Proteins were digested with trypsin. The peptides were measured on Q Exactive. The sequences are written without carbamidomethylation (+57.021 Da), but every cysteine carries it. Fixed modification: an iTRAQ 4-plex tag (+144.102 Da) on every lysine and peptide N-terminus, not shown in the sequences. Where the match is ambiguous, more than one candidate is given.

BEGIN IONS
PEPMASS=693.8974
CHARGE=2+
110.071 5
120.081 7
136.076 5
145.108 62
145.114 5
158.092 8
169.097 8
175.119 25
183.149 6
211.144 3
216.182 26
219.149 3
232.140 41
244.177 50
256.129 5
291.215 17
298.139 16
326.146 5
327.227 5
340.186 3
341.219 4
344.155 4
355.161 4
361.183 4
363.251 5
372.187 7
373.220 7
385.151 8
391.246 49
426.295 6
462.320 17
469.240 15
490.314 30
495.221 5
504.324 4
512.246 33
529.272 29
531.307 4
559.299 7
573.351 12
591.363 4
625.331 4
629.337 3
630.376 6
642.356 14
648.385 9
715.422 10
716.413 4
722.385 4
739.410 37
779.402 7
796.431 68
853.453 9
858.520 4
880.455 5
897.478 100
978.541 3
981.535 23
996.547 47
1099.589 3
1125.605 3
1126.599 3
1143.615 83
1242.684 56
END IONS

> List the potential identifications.
VFVTGPLPAEGR
Confidence in the match: 99%
Could also be: none found

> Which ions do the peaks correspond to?
  120.081 immonium F
  145.108 tag ion
  158.092 y1-NH3
  169.097 PA internal
  175.119 y1
  183.149 PL-CO internal
  211.144 PL internal
  216.182 a1
  232.140 y2
  244.177 b1
  256.129 TGP internal
  298.139 PAE internal
  344.155 y3-NH3
  355.161 PAEG internal
  361.183 y3
  363.251 a2
  391.246 b2
  462.320 a3
  490.314 b3
  512.246 y5-NH3
  529.272 y5
  573.351 b4-H2O
  591.363 b4
  625.331 y6-NH3
  630.376 b5-H2O
  642.356 y6
  648.385 b5
  722.385 y7-NH3
  739.410 y7
  779.402 y8-NH3
  796.431 y8
  858.520 b7
  880.455 y9-NH3
  897.478 y9
  978.541 y10-H2O
  996.547 y10
  1125.605 y11-H2O
  1126.599 y11-NH3
  1143.615 y11

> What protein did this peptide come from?
Glyoxylate reductase/hydroxypyruvate reductase (Grhpr, Q91Z53), residues 9 to 20.